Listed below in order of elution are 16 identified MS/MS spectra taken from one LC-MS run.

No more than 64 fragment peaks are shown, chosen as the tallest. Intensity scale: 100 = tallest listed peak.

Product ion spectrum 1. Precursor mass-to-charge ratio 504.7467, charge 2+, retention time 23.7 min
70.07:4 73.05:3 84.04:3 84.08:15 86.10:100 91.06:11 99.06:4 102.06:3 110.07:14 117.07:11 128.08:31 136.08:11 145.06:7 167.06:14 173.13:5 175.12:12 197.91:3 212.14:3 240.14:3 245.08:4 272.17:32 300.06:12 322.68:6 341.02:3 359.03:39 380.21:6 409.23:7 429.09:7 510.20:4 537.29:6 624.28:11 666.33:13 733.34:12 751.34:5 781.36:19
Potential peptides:
#1 ARDEFNTR, probability 0.90
Ions assigned:
ion	m/z
immonium E-18	84.04
immonium E	102.06
y1	175.12
y4	537.29
y5	666.33
b6	733.34
y6	781.36

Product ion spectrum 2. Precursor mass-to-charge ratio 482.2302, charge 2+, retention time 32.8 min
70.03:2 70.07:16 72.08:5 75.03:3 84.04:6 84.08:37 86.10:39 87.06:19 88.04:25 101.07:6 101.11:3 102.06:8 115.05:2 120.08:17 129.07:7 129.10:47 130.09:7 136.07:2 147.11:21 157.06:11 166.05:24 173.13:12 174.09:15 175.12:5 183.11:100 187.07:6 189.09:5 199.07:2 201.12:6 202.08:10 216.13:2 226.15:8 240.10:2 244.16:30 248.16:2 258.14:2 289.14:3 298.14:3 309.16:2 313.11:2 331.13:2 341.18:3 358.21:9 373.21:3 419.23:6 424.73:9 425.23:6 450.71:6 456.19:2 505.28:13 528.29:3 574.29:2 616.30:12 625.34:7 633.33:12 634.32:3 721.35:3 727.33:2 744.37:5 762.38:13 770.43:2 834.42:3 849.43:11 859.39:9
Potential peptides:
#1 NSEQFNPK, probability 0.99
Ions assigned:
ion	m/z
immonium P	70.07
immonium E-18	84.04
immonium K-17	84.08
a1	87.06
immonium Q	101.07
immonium K	101.11
immonium E	102.06
immonium F	120.08
y1-18	129.10
y1-17	130.09
y1	147.11
a2	174.09
b2	202.08
y2-18	226.15
y2	244.16
b3-18	313.11
b3	331.13
y3-17	341.18
y3	358.21
y4	505.28
y5-17	616.30
y5	633.33
y6-18	744.37
y6	762.38
y7	849.43

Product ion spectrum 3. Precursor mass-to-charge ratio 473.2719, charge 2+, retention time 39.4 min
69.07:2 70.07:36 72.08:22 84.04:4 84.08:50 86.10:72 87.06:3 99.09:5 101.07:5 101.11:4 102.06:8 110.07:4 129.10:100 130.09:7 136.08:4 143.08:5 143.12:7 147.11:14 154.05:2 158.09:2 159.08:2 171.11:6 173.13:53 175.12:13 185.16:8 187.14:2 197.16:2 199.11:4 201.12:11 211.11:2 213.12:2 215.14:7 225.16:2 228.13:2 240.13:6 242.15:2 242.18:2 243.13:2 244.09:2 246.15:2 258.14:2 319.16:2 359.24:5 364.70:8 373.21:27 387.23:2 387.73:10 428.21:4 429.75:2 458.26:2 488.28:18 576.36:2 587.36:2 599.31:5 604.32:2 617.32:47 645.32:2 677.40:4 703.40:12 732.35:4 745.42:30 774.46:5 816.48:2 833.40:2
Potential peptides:
#1 SLKEEIAR, probability 0.99
Ions assigned:
ion	m/z
immonium E-18	84.04
immonium K-17	84.08
immonium L/I	86.10
immonium K	101.11
immonium E	102.06
y1-17	158.09
a2	173.13
y1	175.12
b2	201.12
int(EI-28)	215.14
int(KE-18)	240.13
int(LK)	242.18
int(EI)	243.13
y2	246.15
int(KE)	258.14
y3	359.24
y6-17^2	364.70
y6^2	373.21
y7^2	429.75
b4	458.26
y4	488.28
y5-18	599.31
y5	617.32
y6	745.42

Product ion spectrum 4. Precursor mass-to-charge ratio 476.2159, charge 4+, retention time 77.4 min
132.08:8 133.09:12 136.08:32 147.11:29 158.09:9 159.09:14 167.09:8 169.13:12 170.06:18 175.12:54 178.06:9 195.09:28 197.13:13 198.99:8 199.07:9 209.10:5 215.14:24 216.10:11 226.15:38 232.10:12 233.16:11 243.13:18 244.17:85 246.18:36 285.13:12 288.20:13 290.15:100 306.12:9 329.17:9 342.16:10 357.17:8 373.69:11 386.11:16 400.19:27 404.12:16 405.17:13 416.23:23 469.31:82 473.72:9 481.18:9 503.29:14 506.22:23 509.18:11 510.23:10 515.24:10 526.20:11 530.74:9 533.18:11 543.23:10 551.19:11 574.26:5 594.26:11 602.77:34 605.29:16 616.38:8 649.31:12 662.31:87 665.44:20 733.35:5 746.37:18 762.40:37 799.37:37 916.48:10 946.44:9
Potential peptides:
#1 NEGHFLGSNFHGVTDDR, probability 0.90
Ions assigned:
ion	m/z
y1-17	158.09
y1	175.12
a2	216.10
y2	290.15
int(GHF)	342.16
y7^2	400.19
y3	405.17
y8^2	473.72
y4	506.22
y9^2	530.74
y10^2	574.26
y11-17^2	594.26
y11^2	602.77
y5	605.29
y6	662.31
y7	799.37
y8	946.44

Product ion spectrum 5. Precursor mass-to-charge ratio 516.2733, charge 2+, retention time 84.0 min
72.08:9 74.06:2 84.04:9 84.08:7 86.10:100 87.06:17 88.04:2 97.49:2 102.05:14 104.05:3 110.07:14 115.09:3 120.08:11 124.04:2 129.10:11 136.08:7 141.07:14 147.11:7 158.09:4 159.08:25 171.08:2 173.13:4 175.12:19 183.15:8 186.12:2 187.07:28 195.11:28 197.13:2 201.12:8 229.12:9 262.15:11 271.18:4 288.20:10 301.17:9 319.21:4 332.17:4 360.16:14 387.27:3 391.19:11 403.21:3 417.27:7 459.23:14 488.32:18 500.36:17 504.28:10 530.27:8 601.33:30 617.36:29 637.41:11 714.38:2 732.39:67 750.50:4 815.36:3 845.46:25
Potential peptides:
#1 GEIDESILR, probability 0.99
Ions assigned:
ion	m/z
immonium E-18	84.04
immonium L/I	86.10
immonium D	88.04
immonium E	102.05
y1-17	158.09
a2	159.08
int(SI-28)	173.13
y1	175.12
b2	187.07
int(SI)	201.12
int(ID)	229.12
y2-17	271.18
y2	288.20
y4	488.32
y5	617.36
y6-18	714.38
y6	732.39
y7	845.46

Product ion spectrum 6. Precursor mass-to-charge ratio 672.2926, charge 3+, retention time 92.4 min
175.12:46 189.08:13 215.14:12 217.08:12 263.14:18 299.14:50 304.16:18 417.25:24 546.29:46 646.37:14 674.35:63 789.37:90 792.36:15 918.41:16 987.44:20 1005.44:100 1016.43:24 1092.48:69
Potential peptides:
#1 AGITDYGNMSSEDQELER, probability 0.99
Ions assigned:
ion	m/z
y1	175.12
int(TD-28)	189.08
int(IT)	215.14
int(TD)	217.08
y2	304.16
y3	417.25
y4	546.29
y5	674.35
y6	789.37
y7	918.41
y8-18	987.44
y8	1005.44
y9	1092.48

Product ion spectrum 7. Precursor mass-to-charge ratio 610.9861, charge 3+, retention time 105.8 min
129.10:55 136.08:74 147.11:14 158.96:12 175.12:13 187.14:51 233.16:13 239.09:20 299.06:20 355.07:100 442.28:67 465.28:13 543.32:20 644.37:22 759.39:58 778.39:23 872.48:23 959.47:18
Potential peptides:
#1 ILHTPM(+15.99)SYIDTTPLGR, probability 0.90
Ions assigned:
ion	m/z
immonium Y	136.08
y1	175.12
y4	442.28
b4	465.28
y5	543.32
y6	644.37
y7	759.39
b7-18	778.39
y8	872.48
b8	959.47

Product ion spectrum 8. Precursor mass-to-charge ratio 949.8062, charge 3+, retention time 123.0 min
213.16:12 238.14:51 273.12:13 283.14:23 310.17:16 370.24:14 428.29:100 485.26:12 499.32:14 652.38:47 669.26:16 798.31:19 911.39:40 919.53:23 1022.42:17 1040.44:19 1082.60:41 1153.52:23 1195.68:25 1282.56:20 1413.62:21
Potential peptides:
#1 KLGAPGQPGLYINQQELELEEDDYK, probability 0.99
Ions assigned:
ion	m/z
int(PGQ)	283.14
y2	310.17
b4	370.24
b7	652.38
y5	669.26
y6	798.31
y7	911.39
b10	919.53
y8-18	1022.42
y8	1040.44
b11	1082.60
y9	1153.52
b12	1195.68
y10	1282.56

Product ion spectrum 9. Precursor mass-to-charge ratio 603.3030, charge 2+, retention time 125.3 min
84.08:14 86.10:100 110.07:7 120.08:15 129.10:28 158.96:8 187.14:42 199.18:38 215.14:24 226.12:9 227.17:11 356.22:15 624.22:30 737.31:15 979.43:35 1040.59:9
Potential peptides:
#1 ILELIGEC(+45.99)NR, probability 0.90
Ions assigned:
ion	m/z
immonium L/I	86.10
a2	199.18
b2	227.17
b3	356.22
y5	624.22
y6	737.31
y8	979.43

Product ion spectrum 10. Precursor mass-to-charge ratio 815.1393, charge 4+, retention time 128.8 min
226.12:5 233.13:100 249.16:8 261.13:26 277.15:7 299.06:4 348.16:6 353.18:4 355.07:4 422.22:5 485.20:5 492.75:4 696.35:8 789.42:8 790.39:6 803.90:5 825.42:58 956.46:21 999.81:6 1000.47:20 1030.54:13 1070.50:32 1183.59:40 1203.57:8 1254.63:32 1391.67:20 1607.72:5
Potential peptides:
#1 M(+15.99)ISQGTAGEGDKDTFVAAAHALNMPYYQVR, probability 0.90
Ions assigned:
ion	m/z
a2	233.13
b2	261.13
b3	348.16
y11^2	696.35
y6	825.42
y7	956.46
y28^3	999.81
y8	1070.50
y9	1183.59
y10	1254.63
y11	1391.67

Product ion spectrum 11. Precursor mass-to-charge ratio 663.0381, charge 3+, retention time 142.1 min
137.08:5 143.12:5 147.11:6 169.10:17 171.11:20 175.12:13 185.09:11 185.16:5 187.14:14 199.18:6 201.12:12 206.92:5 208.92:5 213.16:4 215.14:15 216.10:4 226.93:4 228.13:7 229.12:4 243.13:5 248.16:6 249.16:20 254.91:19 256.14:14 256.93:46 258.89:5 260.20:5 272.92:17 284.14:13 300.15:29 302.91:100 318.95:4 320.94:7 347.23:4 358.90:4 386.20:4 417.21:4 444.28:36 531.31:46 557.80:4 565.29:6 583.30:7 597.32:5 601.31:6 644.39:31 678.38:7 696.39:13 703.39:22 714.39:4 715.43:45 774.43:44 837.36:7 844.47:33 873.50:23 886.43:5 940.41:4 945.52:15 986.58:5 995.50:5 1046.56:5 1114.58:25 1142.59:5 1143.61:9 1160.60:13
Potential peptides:
#1 IGELTTVINTTEAISPSLK, probability 0.99
Ions assigned:
ion	m/z
a2	143.12
y1	147.11
b2	171.11
y2	260.20
b3	300.15
y3	347.23
y4	444.28
y5	531.31
b6-18	597.32
y6	644.39
y13-17^2	678.38
b7-18	696.39
b7	714.39
y7	715.43
y8	844.47
y9	945.52
y10	1046.56
y11-18	1142.59
b11	1143.61
y11	1160.60

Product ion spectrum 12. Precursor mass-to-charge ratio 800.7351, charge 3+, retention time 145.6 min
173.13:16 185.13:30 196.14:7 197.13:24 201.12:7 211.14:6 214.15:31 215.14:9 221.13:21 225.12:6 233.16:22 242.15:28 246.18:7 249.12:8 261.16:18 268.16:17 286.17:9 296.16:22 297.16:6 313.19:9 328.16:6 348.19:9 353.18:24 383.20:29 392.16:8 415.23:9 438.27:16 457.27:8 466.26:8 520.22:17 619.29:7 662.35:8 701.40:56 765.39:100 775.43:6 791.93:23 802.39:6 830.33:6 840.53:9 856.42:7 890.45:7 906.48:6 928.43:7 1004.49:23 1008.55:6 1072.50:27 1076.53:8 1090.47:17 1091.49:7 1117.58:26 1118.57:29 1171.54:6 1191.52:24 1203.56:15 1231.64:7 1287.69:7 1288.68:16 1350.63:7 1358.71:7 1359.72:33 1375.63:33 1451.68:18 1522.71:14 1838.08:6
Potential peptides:
#1 AITFLNEGREEDFIPFM(+15.99)QVK, probability 0.90
Ions assigned:
ion	m/z
b2	185.13
y2	246.18
b3-18	268.16
b3	286.17
y6^2	383.20
int(PFM(+15.99))	392.16
b4-18	415.23
y4-64	457.27
int(PFM(+15.99)Q)	520.22
y6-64	701.40
y6	765.39
b13	1522.71

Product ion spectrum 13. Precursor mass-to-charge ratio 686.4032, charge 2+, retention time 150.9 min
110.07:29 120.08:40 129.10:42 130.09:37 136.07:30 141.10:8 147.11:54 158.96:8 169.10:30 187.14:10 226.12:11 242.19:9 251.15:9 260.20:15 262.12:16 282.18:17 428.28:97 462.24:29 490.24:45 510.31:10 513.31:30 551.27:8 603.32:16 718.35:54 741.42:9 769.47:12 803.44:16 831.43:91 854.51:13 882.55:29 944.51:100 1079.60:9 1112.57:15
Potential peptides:
#1 (-17.03)-QQLHLDLLPAIK, probability 0.99
Ions assigned:
ion	m/z
immonium H	110.07
y1-18	129.10
y1-17	130.09
int(PA-28)	141.10
y1	147.11
int(PA)	169.10
y2-18	242.19
int(LH)	251.15
y2	260.20
int(LPA)	282.18
y4	428.28
a4	462.24
b4	490.24
y9^2	510.31
b5	603.32
b6	718.35
a7	803.44
b7	831.43
y8	882.55
b8	944.51

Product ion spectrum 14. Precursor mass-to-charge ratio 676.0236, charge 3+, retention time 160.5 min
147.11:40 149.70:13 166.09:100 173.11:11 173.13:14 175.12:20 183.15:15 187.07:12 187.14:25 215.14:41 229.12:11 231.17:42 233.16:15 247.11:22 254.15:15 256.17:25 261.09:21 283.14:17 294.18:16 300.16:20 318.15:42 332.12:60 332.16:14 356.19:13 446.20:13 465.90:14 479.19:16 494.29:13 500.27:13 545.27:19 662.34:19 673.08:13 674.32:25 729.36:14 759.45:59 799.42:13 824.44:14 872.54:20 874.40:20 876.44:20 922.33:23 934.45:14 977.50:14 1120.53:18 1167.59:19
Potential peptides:
#1 VM(+15.99)ALAMILDLDKSDSLFK, probability 0.90
Ions assigned:
ion	m/z
y1	147.11
b2	247.11
b3-64	254.15
y2	294.18
b3	318.15
y4	494.29
y7	824.44
y10	1167.59

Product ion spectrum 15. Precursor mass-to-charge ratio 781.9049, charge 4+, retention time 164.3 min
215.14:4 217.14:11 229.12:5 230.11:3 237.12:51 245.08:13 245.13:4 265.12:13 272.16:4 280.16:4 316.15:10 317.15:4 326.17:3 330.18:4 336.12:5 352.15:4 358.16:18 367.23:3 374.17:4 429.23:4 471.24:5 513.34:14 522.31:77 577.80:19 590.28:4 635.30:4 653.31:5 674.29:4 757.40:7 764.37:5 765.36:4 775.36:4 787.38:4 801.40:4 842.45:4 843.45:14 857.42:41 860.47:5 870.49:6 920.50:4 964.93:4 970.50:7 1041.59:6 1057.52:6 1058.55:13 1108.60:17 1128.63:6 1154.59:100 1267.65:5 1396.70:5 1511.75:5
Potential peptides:
#1 TYSSTIFLSAISTQLDEIPSIGYDPHLR, probability 0.90
Ions assigned:
ion	m/z
int(TI)	215.14
int(LD)	229.12
int(TQ)	230.11
a2	237.12
int(DE)	245.08
b2	265.12
int(LSA)	272.16
int(GYD)	336.12
b3	352.15
int(LDE)	358.16
int(LDEI)	471.24
y4	522.31
y10^2	577.80
b6-18	635.30
b6	653.31
y7	857.42
y8	970.50
y10	1154.59
y13	1511.75

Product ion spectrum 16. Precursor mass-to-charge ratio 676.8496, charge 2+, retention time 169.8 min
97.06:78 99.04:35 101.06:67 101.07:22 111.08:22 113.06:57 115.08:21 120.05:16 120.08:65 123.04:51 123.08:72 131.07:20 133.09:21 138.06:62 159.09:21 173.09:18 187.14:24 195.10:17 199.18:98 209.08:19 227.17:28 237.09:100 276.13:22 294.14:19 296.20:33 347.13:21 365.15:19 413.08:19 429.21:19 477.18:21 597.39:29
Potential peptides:
#1 LLSLWEVFQM(+15.99)A, probability 0.90
Ions assigned:
ion	m/z
immonium Q	101.07
immonium F	120.08
immonium W	159.09
y2-64	173.09
a2	199.18
b2	227.17
y2	237.09
b3-18	296.20
y3	365.15

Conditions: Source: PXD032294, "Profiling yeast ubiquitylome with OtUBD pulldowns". The sample was taken from Saccharomyces cerevisiae. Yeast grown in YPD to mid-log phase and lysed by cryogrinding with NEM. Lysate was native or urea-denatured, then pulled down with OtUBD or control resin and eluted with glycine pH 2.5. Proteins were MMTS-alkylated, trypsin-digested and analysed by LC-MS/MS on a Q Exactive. Conditions of this sample: material: whole cell lysate, affinity pulldown eluate; medium: YPD; time: mid-exponential phase. Enzyme used for proteolysis: trypsin. Note that the instrument was Q Exactive.